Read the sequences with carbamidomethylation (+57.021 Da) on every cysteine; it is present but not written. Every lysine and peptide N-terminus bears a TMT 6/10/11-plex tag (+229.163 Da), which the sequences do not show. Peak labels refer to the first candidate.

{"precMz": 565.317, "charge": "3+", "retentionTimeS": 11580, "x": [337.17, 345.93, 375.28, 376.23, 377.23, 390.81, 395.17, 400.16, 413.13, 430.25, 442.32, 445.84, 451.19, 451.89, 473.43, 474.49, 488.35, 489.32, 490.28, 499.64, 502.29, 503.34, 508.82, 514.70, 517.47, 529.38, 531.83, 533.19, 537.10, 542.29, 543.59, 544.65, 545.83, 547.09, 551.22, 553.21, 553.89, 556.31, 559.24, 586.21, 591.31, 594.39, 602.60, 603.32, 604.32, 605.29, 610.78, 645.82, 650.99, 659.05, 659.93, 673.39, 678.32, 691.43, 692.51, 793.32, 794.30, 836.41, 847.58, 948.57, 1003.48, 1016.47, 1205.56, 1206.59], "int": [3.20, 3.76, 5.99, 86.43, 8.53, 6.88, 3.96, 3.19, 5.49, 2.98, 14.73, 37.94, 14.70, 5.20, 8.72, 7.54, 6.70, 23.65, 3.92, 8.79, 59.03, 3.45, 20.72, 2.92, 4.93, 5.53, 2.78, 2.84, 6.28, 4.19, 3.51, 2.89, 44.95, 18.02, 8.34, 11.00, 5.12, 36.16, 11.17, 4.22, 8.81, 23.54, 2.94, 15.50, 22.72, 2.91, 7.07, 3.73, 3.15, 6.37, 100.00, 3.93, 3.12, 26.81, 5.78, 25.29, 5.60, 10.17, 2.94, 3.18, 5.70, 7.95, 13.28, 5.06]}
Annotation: y1 (376.23), y1 M+1 (377.23), y6-H2O++ (442.32), b6++ (445.84), y6++ (451.19), y2 (489.32), y2 M+1 (490.28), b7++ (502.29), y7++ (508.82), b8++ (545.83), precursor-H2O+++ (559.24), b3 (591.31), b9-H2O++ (594.39), b9++ (603.32), y3 (604.32), y3 M+1 (605.29), b10++ (659.93), y4-H2O (673.39), b4 (678.32), y4 (691.43), y4 M+1 (692.51), b5 (793.32), b5 M+1 (794.30), b7 (1003.48), y7 (1016.47), b9 (1205.56), b9 M+1 (1206.59)
Proposed peptide: DFVSDPLSDLK (prob. 99%)
Calculated mass: 1692.9340 Da; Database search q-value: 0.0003; Measured neutral mass: 1692.929 Da; Residues whose order the peaks leave open: D1-V3

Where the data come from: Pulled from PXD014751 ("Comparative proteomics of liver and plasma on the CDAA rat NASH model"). The sample originates from Rattus norvegicus. Experimental condition: strain: Han Wistar (RjHan:WI); time: 12 weeks on diet; diet: CDAA and CSAA animals mixed in one TMT plex. Proteins were subjected to digestion with trypsin. Data were collected with CID fragmentation on Orbitrap Fusion Lumos. Fragment m/z values are accurate only to about 0.5.